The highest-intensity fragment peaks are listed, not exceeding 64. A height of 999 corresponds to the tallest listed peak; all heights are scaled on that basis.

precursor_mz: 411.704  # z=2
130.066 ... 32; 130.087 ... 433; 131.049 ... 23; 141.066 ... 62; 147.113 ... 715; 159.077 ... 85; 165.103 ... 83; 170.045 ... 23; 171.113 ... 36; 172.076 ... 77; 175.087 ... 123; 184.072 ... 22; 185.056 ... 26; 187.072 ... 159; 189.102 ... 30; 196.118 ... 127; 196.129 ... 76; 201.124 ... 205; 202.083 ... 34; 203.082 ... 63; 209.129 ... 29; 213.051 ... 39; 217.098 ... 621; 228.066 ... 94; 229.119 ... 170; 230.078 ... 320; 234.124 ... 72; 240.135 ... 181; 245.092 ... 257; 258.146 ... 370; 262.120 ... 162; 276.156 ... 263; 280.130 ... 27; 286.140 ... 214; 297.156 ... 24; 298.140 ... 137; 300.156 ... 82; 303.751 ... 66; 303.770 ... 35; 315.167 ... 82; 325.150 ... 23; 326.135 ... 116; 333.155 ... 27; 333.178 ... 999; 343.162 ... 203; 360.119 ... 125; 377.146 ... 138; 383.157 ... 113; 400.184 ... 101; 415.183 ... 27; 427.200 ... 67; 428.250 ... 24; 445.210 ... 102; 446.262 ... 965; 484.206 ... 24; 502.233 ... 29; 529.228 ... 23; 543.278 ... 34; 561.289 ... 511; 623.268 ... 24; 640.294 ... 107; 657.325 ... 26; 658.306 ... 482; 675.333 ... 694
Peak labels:
147.11 y1
276.16 y2
333.18 y3
446.26 y4
561.29 y5
675.33 y6
262.12 b2
377.15 b3
130.09 y1-NH3
258.15 y2-H2O
315.17 y3-H2O
428.25 y4-H2O
543.28 y5-H2O
657.33 y6-H2O
658.31 y6-NH3
245.09 b2-NH3
360.12 b3-NH3
234.12 a2
159.08 internal GE-CO
171.11 internal LG
187.07 internal GE
201.12 internal DL-CO
202.08 internal ND-CO
229.12 internal DL
230.08 internal ND
286.14 internal DLG
300.16 internal LGE
343.16 internal NDL
400.18 internal NDLG
415.18 internal DLGE
Possible sequences:
* FNDLGEK (confidence 99%)
Monoisotopic mass: 821.3919 Da
Intensity explained: 75%
Cleavages seen: 6 of 6
Source protein: Albumin (ALB, P35747)
Residues: 35-41
Observed mass: 821.393 Da

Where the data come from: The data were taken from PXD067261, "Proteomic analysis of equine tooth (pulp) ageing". The sample was prepared from Equus caballus. Proteins were cut into peptides with trypsin. The spectra were recorded on Q Exactive HF.